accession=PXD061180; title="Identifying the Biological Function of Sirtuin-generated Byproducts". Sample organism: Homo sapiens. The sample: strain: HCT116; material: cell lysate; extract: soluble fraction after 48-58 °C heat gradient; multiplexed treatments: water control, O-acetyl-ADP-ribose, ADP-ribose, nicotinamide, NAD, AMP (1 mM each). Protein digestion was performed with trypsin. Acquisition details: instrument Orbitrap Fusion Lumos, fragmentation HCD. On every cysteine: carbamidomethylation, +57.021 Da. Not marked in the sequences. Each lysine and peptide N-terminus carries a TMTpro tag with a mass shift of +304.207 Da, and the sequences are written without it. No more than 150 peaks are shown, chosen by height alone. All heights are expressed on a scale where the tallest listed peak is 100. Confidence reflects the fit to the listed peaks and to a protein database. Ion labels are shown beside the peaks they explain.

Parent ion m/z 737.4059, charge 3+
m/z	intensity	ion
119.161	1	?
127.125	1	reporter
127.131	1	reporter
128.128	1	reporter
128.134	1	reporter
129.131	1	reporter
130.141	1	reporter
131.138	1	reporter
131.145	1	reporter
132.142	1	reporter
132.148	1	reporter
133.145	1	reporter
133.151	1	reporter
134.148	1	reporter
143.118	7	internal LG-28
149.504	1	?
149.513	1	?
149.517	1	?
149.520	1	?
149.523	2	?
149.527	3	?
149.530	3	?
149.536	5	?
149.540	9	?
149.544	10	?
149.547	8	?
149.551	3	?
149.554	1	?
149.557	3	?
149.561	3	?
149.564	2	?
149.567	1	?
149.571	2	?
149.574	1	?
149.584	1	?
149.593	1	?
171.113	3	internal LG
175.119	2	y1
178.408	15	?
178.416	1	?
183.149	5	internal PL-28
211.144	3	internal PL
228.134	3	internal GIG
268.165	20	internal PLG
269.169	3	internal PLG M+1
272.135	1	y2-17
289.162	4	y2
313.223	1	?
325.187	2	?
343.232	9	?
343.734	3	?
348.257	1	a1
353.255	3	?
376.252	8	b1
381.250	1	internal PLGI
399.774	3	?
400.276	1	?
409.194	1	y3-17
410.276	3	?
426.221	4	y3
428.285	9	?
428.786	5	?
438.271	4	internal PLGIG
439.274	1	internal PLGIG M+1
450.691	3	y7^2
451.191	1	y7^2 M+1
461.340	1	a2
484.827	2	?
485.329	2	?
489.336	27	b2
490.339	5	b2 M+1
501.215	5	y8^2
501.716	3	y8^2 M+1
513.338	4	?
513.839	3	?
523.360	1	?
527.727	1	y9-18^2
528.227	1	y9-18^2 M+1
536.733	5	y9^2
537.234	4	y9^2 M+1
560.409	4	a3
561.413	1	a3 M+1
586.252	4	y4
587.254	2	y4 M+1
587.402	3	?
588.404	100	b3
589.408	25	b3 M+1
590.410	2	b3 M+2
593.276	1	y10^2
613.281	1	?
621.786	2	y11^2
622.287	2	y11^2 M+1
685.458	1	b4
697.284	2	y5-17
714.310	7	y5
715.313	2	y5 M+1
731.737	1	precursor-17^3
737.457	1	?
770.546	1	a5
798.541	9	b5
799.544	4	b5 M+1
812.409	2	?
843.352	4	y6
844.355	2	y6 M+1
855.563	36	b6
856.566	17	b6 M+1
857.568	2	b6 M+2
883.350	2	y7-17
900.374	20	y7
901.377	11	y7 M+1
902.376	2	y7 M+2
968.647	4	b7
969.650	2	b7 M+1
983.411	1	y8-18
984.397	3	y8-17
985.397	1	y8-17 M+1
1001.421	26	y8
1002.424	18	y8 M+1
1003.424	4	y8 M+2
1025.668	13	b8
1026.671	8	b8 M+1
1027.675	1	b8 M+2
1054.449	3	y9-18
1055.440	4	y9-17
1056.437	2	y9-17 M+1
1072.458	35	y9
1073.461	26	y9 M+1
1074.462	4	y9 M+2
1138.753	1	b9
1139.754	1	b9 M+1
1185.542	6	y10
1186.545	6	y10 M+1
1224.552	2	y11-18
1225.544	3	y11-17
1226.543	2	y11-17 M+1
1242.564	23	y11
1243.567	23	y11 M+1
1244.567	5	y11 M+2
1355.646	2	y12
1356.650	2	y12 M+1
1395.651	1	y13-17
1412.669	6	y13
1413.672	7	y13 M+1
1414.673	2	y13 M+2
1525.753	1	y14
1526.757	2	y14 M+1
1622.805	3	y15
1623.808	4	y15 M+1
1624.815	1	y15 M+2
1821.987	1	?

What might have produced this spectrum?
  ALVPLGIGIATGEQCHNR	0.99